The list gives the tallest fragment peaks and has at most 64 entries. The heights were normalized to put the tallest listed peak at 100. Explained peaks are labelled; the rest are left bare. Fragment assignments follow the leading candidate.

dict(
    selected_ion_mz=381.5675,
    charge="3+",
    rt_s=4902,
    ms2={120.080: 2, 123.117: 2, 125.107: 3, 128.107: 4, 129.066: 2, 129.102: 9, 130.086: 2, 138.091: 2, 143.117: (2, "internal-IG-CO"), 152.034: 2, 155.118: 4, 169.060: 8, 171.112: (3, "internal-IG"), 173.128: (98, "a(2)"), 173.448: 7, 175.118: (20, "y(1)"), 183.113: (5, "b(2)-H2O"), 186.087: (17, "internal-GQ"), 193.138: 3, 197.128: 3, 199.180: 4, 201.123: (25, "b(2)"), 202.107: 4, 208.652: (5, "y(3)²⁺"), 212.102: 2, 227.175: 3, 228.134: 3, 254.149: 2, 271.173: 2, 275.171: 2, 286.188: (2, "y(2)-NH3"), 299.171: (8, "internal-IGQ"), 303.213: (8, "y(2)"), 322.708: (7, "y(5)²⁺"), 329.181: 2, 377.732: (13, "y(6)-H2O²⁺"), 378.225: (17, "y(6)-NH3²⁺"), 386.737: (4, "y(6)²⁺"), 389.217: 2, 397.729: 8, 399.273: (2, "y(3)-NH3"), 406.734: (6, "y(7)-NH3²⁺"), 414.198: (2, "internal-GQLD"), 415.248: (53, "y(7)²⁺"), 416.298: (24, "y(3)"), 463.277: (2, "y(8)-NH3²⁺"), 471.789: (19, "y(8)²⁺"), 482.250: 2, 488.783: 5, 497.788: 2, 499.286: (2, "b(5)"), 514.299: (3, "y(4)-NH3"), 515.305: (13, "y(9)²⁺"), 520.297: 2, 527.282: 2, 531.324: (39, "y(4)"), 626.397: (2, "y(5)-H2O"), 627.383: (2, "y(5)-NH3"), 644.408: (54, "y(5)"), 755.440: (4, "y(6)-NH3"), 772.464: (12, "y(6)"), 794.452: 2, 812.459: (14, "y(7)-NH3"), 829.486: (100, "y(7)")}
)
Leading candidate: LSIGQLDLKR
How sure: confident
Other candidates: none
Modifications: none
Monoisotopic mass: 1141.6819 Da
Bonds covered: 9 of 9
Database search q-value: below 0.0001
Precursor neutral mass: 1141.681 Da

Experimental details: Recorded for this sample: material: cell lysate; treatment: vehicle (DMSO); time: 4 h. The digest was prepared with trypsin. Measured on Orbitrap Fusion.